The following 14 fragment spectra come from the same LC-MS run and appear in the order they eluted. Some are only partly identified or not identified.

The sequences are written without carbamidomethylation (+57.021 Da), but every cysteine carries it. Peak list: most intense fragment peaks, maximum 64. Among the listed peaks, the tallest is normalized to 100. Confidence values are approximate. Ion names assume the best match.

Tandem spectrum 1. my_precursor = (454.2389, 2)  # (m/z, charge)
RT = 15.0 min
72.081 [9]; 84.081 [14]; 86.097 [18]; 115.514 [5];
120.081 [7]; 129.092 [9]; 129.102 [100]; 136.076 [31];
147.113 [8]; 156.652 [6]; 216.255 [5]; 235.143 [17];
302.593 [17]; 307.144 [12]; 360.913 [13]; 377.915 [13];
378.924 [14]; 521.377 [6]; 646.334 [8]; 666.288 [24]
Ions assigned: nothing assigned
Best match: not identified

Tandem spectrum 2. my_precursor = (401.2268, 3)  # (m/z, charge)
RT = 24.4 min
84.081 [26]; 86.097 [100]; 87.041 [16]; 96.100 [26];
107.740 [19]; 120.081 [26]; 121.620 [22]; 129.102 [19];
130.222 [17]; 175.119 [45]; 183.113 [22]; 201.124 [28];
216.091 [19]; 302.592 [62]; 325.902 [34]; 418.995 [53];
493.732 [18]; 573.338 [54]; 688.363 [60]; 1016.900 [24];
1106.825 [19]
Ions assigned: nothing assigned
Best match: not identified

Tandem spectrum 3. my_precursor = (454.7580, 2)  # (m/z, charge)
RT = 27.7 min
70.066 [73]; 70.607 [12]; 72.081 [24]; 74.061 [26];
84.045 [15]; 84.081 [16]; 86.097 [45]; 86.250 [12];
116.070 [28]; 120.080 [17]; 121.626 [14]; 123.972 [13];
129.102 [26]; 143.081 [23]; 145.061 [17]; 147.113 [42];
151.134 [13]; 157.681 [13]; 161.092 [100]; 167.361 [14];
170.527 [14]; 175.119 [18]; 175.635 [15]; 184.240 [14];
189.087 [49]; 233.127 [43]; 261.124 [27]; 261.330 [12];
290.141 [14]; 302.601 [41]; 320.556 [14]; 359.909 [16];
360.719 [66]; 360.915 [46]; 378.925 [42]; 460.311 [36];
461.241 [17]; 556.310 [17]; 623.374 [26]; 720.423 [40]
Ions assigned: nothing assigned
Best match: none found

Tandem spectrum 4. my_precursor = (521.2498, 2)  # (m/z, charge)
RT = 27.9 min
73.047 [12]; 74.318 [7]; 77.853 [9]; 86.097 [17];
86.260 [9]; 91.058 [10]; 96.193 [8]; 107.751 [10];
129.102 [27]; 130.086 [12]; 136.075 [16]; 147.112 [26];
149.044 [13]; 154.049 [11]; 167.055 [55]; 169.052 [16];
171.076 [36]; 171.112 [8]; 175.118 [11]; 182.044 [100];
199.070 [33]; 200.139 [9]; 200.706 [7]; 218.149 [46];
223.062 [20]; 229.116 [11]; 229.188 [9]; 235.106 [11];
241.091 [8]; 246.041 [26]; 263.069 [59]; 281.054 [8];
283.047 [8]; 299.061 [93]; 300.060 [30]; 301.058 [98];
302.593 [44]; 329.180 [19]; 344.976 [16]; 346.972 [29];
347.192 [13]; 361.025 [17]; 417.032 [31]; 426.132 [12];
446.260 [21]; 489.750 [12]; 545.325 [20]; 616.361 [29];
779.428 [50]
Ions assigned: nothing assigned
Best match: unassigned

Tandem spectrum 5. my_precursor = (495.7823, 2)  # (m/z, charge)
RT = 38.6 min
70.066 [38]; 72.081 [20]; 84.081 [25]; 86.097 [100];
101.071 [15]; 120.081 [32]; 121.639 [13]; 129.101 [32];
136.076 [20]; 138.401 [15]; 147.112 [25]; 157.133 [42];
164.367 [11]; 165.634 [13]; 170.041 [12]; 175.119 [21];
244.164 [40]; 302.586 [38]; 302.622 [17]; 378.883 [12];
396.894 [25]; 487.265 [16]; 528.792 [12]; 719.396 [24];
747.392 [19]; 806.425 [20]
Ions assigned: nothing assigned
Best match: unidentified

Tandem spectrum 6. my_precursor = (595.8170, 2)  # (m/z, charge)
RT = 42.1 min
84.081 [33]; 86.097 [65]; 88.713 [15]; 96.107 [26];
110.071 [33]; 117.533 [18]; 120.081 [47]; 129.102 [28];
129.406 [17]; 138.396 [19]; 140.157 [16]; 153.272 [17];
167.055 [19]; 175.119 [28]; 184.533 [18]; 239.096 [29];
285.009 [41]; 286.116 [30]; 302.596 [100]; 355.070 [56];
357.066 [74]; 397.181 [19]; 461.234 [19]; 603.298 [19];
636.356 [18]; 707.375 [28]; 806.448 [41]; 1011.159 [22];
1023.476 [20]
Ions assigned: {"175.119": "y1 +R", "636.356": "y6", "707.375": "y7 +A", "806.448": "y8 +V", "286.116": "b3 +NGN", "86.097": "L/I immonium", "120.081": "F immonium"}
Best match: NGNVVAGGSLFR (confidence 85%)

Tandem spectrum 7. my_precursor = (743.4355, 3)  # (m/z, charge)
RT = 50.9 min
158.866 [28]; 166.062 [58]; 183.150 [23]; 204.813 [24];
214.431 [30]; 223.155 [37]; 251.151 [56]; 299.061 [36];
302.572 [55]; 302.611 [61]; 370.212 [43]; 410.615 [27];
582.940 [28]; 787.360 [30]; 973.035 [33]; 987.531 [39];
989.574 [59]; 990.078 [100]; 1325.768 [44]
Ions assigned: nothing assigned
Best match: not identified

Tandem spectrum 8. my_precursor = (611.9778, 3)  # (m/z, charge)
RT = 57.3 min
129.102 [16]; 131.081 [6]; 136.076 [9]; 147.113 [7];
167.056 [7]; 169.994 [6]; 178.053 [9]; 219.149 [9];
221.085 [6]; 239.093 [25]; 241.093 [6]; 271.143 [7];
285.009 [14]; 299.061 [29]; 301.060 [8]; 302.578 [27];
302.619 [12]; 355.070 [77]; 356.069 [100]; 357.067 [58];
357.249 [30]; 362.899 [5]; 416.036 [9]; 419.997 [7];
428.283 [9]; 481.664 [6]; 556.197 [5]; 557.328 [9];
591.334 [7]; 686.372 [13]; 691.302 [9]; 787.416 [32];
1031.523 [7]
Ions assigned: nothing assigned
Best match: no confident match

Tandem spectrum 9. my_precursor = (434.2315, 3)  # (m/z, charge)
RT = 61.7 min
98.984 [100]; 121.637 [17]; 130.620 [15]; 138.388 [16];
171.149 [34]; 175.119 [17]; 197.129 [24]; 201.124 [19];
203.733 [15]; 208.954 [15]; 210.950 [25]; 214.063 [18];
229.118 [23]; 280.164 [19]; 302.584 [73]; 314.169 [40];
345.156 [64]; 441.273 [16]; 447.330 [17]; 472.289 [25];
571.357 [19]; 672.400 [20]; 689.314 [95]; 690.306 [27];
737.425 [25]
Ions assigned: nothing assigned
Best match: no confident match

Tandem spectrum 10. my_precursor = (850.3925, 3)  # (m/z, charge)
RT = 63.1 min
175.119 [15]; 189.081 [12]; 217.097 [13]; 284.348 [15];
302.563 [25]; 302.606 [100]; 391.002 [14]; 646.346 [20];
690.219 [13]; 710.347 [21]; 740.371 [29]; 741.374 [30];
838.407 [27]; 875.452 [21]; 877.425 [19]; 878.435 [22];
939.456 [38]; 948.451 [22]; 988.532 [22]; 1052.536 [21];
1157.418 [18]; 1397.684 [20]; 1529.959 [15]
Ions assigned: nothing assigned
Best match: unidentified

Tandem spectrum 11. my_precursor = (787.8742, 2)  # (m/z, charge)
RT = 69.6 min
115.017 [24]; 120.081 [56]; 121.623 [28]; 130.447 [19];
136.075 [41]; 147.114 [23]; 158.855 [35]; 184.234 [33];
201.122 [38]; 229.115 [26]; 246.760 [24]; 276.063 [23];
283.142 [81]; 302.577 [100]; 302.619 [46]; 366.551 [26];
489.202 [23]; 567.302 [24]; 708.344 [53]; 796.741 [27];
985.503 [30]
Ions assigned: nothing assigned
Best match: not identified

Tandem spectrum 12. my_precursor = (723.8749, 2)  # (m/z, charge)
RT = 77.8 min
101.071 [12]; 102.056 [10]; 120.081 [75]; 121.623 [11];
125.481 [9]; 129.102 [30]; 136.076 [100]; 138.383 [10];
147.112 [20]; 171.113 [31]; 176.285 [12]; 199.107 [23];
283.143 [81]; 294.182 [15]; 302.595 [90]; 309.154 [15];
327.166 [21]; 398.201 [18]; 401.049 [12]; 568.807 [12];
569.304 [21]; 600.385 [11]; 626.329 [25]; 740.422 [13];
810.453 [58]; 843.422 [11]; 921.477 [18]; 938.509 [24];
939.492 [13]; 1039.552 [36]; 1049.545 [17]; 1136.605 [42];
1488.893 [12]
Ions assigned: nothing assigned
Best match: no peptide assigned

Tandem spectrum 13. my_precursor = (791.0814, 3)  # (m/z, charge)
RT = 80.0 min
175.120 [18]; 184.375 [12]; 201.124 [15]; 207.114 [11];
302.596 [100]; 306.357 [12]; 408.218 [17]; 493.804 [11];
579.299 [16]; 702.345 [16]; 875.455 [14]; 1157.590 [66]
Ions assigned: {"175.120": "y1 +R", "875.455": "y8", "1157.590": "y11 +PGQ", "579.299": "y11^2", "702.345": "b6", "201.124": "internal SL"}
Best match: QEYPALLASLQPGQATSVLNDR (confidence 60%)

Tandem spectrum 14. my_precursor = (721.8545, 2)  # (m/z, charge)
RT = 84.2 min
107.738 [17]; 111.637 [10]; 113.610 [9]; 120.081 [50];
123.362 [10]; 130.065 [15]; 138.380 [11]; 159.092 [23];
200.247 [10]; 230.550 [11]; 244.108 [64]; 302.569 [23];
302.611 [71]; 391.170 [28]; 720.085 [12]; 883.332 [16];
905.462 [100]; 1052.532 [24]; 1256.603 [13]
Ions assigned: nothing assigned
Best match: unknown

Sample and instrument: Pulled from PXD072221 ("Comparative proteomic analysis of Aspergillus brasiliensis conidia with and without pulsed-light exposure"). The sample was sourced from Aspergillus brasiliensis CBS 101740. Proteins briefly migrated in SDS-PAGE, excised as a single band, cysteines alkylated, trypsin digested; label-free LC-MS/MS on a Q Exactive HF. Sample details: strain: CBS 101740; material: conidia; treatment: untreated control; dose: 0 J/cm2. Digested with trypsin. Data acquired on Q Exactive HF.